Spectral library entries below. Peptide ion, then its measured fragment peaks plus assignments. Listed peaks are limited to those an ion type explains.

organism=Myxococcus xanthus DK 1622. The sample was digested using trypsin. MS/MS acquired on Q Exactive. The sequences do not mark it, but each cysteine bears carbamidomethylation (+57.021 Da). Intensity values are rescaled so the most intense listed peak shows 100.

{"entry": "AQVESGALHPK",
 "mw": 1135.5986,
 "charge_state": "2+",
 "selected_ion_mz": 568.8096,
 "peaks": [[84.045, 4.7, "immonium E-H2O"], [84.081, 21.8, "immonium K-NH3"], [86.097, 5.0, "immonium L/I"], [102.055, 12.3, "immonium E"], [110.072, 16.2, "immonium H"], [129.102, 94.6, "y1-H2O"], [172.108, 5.5, "a2"], [183.077, 35.3, "b2-NH3"], [200.103, 100.0, "b2"], [201.123, 6.1, "VE-CO internal"], [229.119, 7.4, "VE internal"], [244.165, 21.6, "y2"], [299.171, 13.0, "b3"], [381.224, 11.3, "y3"], [622.368, 7.5, "y6"], [692.373, 55.8, "y7-NH3"], [709.399, 23.1, "y7"], [838.442, 25.5, "y8"], [937.511, 28.3, "y9"]]}
Estimated probability: 0.99